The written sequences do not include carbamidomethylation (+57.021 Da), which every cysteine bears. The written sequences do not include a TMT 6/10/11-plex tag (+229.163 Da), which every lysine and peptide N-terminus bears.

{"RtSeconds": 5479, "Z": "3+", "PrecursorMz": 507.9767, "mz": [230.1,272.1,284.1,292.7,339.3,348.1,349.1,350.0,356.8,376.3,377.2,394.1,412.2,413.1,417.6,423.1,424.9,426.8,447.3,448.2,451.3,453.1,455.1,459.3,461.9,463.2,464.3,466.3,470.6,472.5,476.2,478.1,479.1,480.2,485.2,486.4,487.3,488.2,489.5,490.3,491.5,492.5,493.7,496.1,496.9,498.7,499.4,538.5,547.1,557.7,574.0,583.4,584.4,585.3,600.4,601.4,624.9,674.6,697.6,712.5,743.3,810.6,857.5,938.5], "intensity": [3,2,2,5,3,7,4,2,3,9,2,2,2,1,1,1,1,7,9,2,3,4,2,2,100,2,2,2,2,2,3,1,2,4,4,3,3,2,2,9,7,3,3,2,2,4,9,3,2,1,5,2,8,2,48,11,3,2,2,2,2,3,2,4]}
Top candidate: LAADPLQHAK
ID confidence: 99%
PTMs: only the fixed ones
Chemical formula: C63[13C]8H118N16[15N]2O18
Matched intensity: 60%
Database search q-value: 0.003
Neutral mass: 1520.908 Da
Residues the ladder does not order: L1-D4, P5-L6
Marked peaks: y3++ 292.7 | y4++ 356.8 | y1+ 376.3 | y1+ 13C 377.2 | y2+ 447.3 | y2+ 13C 448.2 | y6++ 461.9 | b8++ 538.5 | b9++ 574.0 | y3+ 584.4 | y3+ 13C 585.3 | b4+ 600.4 | b4+ 13C 601.4 | b6+ 810.6 | b7+ 938.5

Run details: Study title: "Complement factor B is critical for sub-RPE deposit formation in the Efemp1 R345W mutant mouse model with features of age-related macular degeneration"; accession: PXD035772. The sample was sourced from Mus musculus. Enzyme: trypsin. Mass spectrometer Orbitrap Fusion Lumos, fragmentation CID. The fragment scans are low resolution (about ±0.5 m/z).